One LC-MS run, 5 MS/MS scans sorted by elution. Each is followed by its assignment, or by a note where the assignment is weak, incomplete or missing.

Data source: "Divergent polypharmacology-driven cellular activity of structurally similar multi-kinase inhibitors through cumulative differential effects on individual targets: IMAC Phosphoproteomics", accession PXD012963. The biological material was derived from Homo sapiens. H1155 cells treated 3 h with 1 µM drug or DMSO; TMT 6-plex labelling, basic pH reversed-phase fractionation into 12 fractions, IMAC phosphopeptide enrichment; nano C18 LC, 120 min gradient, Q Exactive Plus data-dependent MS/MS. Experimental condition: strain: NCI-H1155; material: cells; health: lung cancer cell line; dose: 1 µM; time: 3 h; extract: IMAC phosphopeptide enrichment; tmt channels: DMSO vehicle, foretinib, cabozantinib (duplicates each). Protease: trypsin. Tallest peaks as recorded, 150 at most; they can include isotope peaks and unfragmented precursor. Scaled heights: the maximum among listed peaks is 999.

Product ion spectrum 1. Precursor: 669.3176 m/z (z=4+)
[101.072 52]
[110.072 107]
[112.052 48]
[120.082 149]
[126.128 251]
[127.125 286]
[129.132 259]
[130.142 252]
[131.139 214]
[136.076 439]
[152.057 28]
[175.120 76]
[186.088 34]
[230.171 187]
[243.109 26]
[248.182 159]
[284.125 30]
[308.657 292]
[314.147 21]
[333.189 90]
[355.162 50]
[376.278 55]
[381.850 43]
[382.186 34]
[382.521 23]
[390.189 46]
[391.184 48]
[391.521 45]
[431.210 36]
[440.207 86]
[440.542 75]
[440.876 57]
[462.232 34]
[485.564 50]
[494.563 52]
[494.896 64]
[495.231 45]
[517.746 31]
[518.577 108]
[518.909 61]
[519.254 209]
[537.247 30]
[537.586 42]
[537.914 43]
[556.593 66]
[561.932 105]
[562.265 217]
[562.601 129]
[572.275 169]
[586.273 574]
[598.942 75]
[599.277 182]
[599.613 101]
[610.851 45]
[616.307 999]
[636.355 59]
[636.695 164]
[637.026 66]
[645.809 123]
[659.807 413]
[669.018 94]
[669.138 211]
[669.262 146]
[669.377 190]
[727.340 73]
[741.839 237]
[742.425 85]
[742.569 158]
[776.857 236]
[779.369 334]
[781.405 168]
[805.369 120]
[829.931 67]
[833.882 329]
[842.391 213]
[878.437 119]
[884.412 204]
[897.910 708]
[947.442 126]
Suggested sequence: [+229.1629]-TREEEC[+58.0055]HFYAGGQVYPGEASR with an M+1 precursor (confidence 85%); else anything else (confidence 15%)
Annotation: [(175.120, "y1"), (333.189, "y3"), (462.232, "y4"), (519.254, "y5"), (616.307, "y6"), (308.657, "y6 2+"), (779.369, "y7"), (390.189, "y7 2+"), (878.437, "y8"), (741.839, "b9 2+"), (494.896, "b9 3+"), (518.577, "b10 3+"), (537.586, "b11 3+"), (556.593, "b12 3+"), (599.277, "b13 3+"), (431.210, "y8-NH3 2+"), (186.088, "internal-AGG"), (243.109, "internal-GGQ"), (284.125, "internal-PGE"), (314.147, "internal-AGGQ"), (355.162, "internal-PGEA"), (101.072, "Imm-Q"), (110.072, "Imm-H"), (120.082, "Imm-F"), (136.076, "Imm-Y"), (230.171, "whole tag"), (126.128, "tag reporter"), (127.125, "tag reporter"), (129.132, "tag reporter"), (130.142, "tag reporter"), (131.139, "tag reporter"), (495.231, "b9 3+ iso1"), (518.909, "b10 3+ iso1"), (599.613, "b13 3+ iso1")]

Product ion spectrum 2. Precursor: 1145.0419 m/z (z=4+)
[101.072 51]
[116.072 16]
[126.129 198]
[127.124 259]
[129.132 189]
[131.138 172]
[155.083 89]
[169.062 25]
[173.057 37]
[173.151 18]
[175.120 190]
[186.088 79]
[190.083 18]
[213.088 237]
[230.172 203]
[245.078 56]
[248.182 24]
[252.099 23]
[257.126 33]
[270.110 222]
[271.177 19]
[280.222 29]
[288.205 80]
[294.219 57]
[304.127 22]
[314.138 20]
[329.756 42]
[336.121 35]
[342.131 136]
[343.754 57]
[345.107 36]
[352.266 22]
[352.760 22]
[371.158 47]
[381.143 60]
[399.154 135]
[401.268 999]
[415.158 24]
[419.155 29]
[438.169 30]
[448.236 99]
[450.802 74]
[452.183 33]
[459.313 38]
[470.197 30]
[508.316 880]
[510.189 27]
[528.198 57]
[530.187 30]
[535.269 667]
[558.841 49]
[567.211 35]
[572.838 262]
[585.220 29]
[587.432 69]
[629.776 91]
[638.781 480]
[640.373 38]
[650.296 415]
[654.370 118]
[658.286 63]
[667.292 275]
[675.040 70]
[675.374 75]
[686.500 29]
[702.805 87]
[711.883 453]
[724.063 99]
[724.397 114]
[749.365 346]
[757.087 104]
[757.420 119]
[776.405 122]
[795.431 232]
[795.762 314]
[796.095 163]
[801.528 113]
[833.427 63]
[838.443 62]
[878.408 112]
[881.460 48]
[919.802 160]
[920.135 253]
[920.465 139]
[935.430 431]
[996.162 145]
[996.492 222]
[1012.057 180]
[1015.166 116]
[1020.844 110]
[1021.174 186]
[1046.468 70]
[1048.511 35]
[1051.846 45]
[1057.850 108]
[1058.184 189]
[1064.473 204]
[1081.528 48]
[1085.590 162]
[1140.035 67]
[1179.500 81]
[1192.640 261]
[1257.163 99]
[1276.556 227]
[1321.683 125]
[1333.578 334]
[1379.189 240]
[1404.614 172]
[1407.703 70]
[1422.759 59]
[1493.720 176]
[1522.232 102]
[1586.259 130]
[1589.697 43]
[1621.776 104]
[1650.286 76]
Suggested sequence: [+229.1629]-K[+229.1629]VDVDEYDENK[+229.1629]FVDEEDGGDGQAGPDEGEVDSC[+58.0055]LR with an M+1 precursor (confidence 90%)
Annotation: [(175.120, "y1"), (288.205, "y2"), (587.432, "b1"), (294.219, "b1 2+"), (686.500, "b2"), (343.754, "b2 2+"), (801.528, "b3"), (401.268, "b3 2+"), (450.802, "b4 2+"), (508.316, "b5 2+"), (572.838, "b6 2+"), (654.370, "b7 2+"), (1422.759, "b8"), (711.883, "b8 2+"), (776.405, "b9 2+"), (833.427, "b10 2+"), (1012.057, "b11 2+"), (675.040, "b11 3+"), (1085.590, "b12 2+"), (724.063, "b12 3+"), (757.087, "b13 3+"), (1192.640, "b14 2+"), (795.431, "b14 3+"), (1257.163, "b15 2+"), (838.443, "b15 3+"), (1321.683, "b16 2+"), (881.460, "b16 3+"), (1379.189, "b17 2+"), (919.802, "b17 3+"), (1407.703, "b18 2+"), (1493.720, "b20 2+"), (996.162, "b20 3+"), (1522.232, "b21 2+"), (1015.166, "b21 3+"), (1057.850, "b22 3+"), (1081.528, "b23 3+"), (271.177, "y2-NH3"), (155.083, "internal-GP"), (173.057, "internal-DG"), (186.088, "internal-GQ"), (213.088, "internal-PD"), (245.078, "internal-DE"), (257.126, "internal-GQA"), (270.110, "internal-GPD"), (342.131, "internal-PDE"), (345.107, "internal-DGGD"), (399.154, "internal-GPDE"), (528.198, "internal-PDEGE"), (101.072, "Imm-Q"), (230.172, "whole tag"), (126.129, "tag reporter"), (127.124, "tag reporter"), (129.132, "tag reporter"), (131.138, "tag reporter"), (675.374, "b11 3+ iso1"), (724.397, "b12 3+ iso1"), (757.420, "b13 3+ iso1"), (795.762, "b14 3+ iso1"), (796.095, "b14 3+ iso2"), (920.135, "b17 3+ iso1"), (920.465, "b17 3+ iso2"), (996.492, "b20 3+ iso1"), (1058.184, "b22 3+ iso1")]

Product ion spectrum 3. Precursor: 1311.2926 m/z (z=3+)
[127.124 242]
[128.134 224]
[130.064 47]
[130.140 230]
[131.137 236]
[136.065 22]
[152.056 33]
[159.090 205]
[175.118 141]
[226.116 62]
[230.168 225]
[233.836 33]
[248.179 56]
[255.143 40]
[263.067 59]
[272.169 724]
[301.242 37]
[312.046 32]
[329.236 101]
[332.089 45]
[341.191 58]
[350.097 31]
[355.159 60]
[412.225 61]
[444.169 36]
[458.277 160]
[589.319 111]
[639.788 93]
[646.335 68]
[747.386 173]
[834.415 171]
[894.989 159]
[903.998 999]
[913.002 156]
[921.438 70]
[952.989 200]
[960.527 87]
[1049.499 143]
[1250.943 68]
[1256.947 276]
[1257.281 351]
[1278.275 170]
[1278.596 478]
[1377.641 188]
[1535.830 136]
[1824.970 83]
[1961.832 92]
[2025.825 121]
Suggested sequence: [TMT6plex]-VEMGTSSQNDVDM[Oxidation]SWIPQETLNQINK[TMT6plex]AS[Phospho]PR with an M+2 precursor (confidence 99%)
Formula: C157[13C]8H268N43[15N]2O59PS2
Annotation: [(175.118, "y1"), (272.169, "y2"), (952.989, "y14 2+"), (329.236, "b1"), (458.277, "b2"), (589.319, "b3"), (646.335, "b4"), (747.386, "b5"), (834.415, "b6"), (921.438, "b7"), (1049.499, "b8"), (1377.641, "b11"), (255.143, "y2-NH3"), (341.191, "y3-H3PO4"), (412.225, "y4-H3PO4"), (903.998, "y14-H3PO4 2+"), (960.527, "y15-H3PO4 2+"), (301.242, "a1"), (226.116, "internal-PQ"), (263.067, "internal-DM[Oxidation]"), (332.089, "internal-DM[Oxidation]S-H2O"), (350.097, "internal-DM[Oxidation]S"), (355.159, "internal-PQE"), (444.169, "internal-NDVD"), (159.090, "Imm-W"), (230.168, "whole tag"), (127.124, "tag reporter"), (128.134, "tag reporter"), (130.140, "tag reporter"), (131.137, "tag reporter")]

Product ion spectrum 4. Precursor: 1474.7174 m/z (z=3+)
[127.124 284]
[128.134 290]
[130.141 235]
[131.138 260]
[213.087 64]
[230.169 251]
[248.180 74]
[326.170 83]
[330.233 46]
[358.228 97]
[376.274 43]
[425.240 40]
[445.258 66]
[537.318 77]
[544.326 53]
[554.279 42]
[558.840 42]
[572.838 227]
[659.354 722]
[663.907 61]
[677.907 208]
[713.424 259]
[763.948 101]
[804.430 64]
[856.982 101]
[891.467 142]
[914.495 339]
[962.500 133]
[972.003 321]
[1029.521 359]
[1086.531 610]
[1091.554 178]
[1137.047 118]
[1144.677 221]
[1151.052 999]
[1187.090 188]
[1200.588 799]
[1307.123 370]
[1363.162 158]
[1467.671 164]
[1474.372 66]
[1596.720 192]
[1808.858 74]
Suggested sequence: [TMT6plex]-QSVDGK[TMT6plex]APLATGEDDDDEVPDLVENFDEASK[TMT6plex]NEAN with an M+1 precursor (confidence 98%)
Formula: C178[13C]12H297N44[15N]3O73
Annotation: [(804.430, "y5"), (891.467, "y6"), (962.500, "y7"), (1091.554, "y8"), (1467.671, "y11"), (1596.720, "y12"), (1808.858, "y14"), (358.228, "b1"), (445.258, "b2"), (544.326, "b3"), (659.354, "b4"), (537.318, "b6 2+"), (1144.677, "b7"), (572.838, "b7 2+"), (677.907, "b9 2+"), (713.424, "b10 2+"), (763.948, "b11 2+"), (856.982, "b13 2+"), (914.495, "b14 2+"), (972.003, "b15 2+"), (1029.521, "b16 2+"), (1307.123, "b21 2+"), (330.233, "a1"), (1474.372, "precursor 3+"), (213.087, "internal-PD"), (326.170, "internal-EVP"), (425.240, "internal-VPDL"), (554.279, "internal-PDLVE"), (230.169, "whole tag"), (127.124, "tag reporter"), (128.134, "tag reporter"), (130.141, "tag reporter"), (131.138, "tag reporter")]

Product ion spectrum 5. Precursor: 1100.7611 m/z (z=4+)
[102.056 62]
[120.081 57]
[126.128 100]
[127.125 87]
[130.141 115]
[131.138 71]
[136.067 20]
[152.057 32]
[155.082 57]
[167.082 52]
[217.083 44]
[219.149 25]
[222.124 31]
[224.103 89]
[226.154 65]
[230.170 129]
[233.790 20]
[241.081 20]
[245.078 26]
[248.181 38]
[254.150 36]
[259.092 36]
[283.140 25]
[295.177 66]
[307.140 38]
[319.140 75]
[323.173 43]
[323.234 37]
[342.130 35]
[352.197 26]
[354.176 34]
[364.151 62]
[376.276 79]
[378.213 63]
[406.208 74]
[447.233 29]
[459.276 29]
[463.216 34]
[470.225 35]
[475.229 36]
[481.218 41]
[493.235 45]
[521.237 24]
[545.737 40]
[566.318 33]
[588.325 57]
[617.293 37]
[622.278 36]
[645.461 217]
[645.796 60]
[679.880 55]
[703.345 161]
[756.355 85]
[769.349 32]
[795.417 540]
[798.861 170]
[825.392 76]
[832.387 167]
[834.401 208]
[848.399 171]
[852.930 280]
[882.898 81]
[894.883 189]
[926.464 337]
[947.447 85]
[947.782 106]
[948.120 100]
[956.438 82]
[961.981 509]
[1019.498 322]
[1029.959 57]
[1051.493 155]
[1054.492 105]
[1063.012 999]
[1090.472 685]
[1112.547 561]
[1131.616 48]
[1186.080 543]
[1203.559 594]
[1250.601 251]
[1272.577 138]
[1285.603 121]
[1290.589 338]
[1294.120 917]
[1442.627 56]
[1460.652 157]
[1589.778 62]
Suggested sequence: [+229.1629]-TQEDEEEISTSPGVSEFVS[+79.9663]DAFDAC[+58.0055]NLNQEDLRK[+229.1629] with an M+1 precursor (confidence 55%); else [+229.1629]-TQEDEEEISTS[+79.9663]PGVSEFVSDAFDAC[+58.0055]NLNQEDLRK[+229.1629] with an M+1 precursor (confidence 20%); else [+229.1629]-TQEDEEEISTSPGVS[+79.9663]EFVSDAFDAC[+58.0055]NLNQEDLRK[+229.1629] with an M+1 precursor (confidence 10%)
Annotation for the leading candidate: [(376.276, "y1"), (645.461, "y3"), (323.234, "y3 2+"), (566.318, "y7 2+"), (679.880, "y9 2+"), (459.276, "b2"), (703.345, "b4"), (832.387, "b5"), (1090.472, "b7"), (1203.559, "b8"), (1290.589, "b9"), (1054.492, "y16-H3PO4 2+"), (1285.603, "y20-H3PO4 2+"), (1272.577, "b9-H2O"), (1460.652, "b11-H2O"), (254.150, "internal-PGV"), (364.151, "internal-SEF"), (463.216, "internal-VSEF"), (470.225, "internal-PGVSE"), (617.293, "internal-PGVSEF"), (102.056, "Imm-E"), (120.081, "Imm-F"), (230.170, "whole tag"), (126.128, "tag reporter"), (127.125, "tag reporter"), (130.141, "tag reporter"), (131.138, "tag reporter")]